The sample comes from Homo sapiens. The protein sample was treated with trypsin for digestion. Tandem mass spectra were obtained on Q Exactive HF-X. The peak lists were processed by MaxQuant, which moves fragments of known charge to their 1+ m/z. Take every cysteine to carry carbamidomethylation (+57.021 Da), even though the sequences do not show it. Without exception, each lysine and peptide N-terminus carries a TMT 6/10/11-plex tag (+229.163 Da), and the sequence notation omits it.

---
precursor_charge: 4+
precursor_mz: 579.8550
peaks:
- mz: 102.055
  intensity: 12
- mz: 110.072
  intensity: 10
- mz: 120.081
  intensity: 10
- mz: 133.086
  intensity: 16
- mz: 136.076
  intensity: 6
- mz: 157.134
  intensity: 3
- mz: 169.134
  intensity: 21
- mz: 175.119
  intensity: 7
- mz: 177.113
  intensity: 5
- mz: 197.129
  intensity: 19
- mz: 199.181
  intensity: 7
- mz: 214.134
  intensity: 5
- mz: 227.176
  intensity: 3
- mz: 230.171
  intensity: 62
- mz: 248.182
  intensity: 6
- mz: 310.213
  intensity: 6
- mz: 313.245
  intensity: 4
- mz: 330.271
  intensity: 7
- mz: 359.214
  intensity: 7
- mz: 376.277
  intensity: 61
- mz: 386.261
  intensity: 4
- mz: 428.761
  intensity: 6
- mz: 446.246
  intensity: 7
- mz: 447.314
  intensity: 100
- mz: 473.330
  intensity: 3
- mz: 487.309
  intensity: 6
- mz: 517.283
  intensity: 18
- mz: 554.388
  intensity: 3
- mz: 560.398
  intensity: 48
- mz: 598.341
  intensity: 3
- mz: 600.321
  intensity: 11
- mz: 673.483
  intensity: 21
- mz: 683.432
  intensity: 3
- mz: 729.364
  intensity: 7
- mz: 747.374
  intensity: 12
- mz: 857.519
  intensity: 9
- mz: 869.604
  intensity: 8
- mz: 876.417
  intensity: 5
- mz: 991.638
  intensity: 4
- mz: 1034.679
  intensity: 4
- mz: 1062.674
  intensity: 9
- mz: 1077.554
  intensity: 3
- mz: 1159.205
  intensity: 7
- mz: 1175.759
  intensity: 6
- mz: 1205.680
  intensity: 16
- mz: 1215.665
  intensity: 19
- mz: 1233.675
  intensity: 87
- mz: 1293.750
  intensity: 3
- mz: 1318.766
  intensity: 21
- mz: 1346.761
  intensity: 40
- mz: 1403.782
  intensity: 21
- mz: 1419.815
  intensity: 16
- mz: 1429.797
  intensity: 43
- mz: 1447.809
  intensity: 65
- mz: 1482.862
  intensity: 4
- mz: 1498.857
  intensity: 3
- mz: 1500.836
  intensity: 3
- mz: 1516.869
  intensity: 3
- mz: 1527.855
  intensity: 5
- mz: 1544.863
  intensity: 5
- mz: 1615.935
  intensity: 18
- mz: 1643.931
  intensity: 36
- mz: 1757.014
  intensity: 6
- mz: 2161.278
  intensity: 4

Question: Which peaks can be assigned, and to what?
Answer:
- 376.28: y1 +K
- 447.31: y2 +A
- 560.40: y3 +L
- 673.48: y4 +L
- 869.60: y6 +PV
- 359.21: b1 +E
- 446.25: b2 +S
- 517.28: b3 +A
- 747.37: b5 +TE
- 876.42: b6 +E
- 1233.68: b7 +K
- 1346.76: b8 +L
- 1447.81: b9 +T
- 1544.86: b10 +P
- 1643.93: b11 +V
- 1757.01: b12 +L
- 600.32: b4-18
- 729.36: b5-18
- 1215.67: b7-18
- 1429.80: b9-18
- 1205.68: a7
- 1318.77: a8
- 1419.82: a9
- 1516.87: a10
- 1615.94: a11
- 169.13: int. PV-28
- 197.13: int. PV
- 199.18: int. LL-28
- 227.18: int. LL
- 310.21: int. PVL
- 487.31: int. EK
- 102.06: E immonium
- 230.17: tag ion

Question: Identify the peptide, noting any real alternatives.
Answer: ESATEEKLTPVLLAK
Posterior probability: 0.99

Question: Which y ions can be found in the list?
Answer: y1, y2, y3, y4 and y6.